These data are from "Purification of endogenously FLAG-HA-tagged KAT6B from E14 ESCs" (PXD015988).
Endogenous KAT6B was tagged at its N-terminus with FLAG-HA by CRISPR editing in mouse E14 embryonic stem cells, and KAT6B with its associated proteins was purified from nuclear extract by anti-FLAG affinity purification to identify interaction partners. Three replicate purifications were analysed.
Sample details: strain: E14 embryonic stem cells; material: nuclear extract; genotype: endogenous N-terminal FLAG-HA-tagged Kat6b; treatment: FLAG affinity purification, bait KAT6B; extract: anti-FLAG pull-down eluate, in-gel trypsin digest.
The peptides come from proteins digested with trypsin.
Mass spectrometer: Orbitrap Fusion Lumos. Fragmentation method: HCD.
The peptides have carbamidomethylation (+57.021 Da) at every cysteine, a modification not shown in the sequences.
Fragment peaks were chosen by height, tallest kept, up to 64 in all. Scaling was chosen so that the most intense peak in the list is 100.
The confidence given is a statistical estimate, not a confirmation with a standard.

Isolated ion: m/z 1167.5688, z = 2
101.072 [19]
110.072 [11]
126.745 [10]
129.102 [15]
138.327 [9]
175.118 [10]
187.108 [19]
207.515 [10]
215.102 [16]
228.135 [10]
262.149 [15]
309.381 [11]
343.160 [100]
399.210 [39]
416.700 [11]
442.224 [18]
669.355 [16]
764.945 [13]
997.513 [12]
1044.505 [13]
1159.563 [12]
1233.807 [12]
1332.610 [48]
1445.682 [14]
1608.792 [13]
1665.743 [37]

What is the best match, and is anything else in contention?
DVQVNLGYLCQACTSLLHSR
Est. probability: 99%

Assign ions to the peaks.
343.160 [b3]; 1332.610 [y11]; 399.210 [y3]; 101.072 [Imm-Q]; 187.108 [a2]; 442.224 [b4]; 215.102 [b2]; 669.355 [b6]; 262.149 [y2]; 1445.682 [y12]; 1608.792 [y13]; 1044.505 [y9]; 110.072 [Imm-H]; 228.135 [int. VQ]; 175.118 [y1]

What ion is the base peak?
Peak m/z 343.160 -> b3: the first 3 residues (DVQ), charge 1+.